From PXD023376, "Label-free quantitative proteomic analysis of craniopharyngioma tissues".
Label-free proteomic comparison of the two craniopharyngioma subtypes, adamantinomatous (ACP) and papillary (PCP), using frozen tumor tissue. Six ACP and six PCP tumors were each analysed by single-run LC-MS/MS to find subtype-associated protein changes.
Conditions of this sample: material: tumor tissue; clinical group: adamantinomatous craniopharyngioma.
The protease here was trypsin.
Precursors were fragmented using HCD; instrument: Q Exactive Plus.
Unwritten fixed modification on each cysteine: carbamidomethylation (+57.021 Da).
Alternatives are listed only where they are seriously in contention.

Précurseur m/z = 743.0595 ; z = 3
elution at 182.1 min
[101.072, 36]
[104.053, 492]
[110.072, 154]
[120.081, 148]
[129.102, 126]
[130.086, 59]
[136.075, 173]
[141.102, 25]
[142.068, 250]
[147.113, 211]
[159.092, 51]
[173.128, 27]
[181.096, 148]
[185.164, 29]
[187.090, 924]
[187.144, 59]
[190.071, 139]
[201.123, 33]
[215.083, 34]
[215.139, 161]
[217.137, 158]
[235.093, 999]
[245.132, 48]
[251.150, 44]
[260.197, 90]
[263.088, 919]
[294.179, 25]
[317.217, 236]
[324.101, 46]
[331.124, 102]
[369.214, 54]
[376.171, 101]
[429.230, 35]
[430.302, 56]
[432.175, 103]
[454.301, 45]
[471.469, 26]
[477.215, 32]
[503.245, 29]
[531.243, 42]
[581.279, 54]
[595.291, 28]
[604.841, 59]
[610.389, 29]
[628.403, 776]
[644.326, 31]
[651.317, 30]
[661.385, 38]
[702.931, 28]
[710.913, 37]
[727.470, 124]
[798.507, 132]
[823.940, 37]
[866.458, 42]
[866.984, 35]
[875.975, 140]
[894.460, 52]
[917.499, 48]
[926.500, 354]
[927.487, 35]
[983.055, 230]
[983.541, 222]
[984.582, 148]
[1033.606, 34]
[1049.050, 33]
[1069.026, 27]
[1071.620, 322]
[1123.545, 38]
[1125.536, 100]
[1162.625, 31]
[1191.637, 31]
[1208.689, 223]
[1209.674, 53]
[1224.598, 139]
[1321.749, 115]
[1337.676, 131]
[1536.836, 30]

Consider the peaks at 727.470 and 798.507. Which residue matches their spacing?
The gap comes to 71.037. The residue that fits is alanine (A), residue mass 71.037.

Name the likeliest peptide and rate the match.
MMITSQDVLHSWAVPTLGLK (0.99)

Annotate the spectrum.
| m/z | ion |
|---|---|
| 235.09 | a2 |
| 263.09 | b2 |
| 628.40 | y6 |
| 104.05 | imm M |
| 926.50 | y17^2+ |
| 1071.62 | y10 |
| 317.22 | y3 |
| 983.06 | y18^2+ |
| 1208.69 | y11 |
| 147.11 | y1 |
| 215.14 | IT internal |
| 217.14 | MI-28 internal |
| 110.07 | imm H |
| 984.58 | y9 |
| 875.98 | y16^2+ |
| 798.51 | y8 |
| 129.10 | y1-18 |
| 727.47 | y7 |
| 1321.75 | y12 |
| 432.18 | TSQD internal |
| 331.12 | SQD internal |
| 376.17 | b3 |
| 260.20 | y2 |
| 130.09 | y1-17 |
| 187.14 | IT-28 internal |
| 604.84 | y11^2+ |
| 430.30 | y4 |
| 369.21 | AVPT internal |
| 159.09 | imm W |
| 245.13 | MI internal |
| 917.50 | y17-18^2+ |
| 251.15 | LH internal |
| 661.39 | y12^2+ |
| 710.91 | y13^2+ |
| 823.94 | y15-17^2+ |
| 101.07 | imm Q |
| 866.98 | y16-18^2+ |
| 477.22 | b4 |
| 1191.64 | y11-17 |
| 610.39 | y6-18 |

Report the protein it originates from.
Cytochrome c oxidase subunit 2 (MT-CO2, P00403), residues 152 to 171.